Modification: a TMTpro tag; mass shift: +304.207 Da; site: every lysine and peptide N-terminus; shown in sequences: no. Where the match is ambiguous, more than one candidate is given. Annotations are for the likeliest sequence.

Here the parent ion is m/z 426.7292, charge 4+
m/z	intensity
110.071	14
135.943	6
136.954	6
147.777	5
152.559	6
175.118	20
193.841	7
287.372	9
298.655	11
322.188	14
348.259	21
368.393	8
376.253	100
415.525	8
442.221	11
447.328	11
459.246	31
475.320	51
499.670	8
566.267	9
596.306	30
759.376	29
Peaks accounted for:
ion	m/z
imm(H)	110.071
y1	175.118
y4 2+	298.655
y2	322.188
a1	348.259
b1	376.253
y3-NH3	442.221
a2	447.328
y3	459.246
b2	475.320
y4	596.306
y5	759.376
Best hit: AVVGDAQYHHFR (99%)
Intensity explained: 83%
Bonds covered: 7 of 11
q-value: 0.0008
Source protein: Galectin-7 (LGALS7, P47929)
Organism: Homo sapiens
Precursor neutral mass: 1702.888 Da

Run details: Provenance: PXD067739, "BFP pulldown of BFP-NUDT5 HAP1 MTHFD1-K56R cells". Source organism: Homo sapiens. The protein sample was treated with trypsin for digestion. Spectra were acquired by HCD fragmentation; the instrument was Orbitrap Fusion Lumos.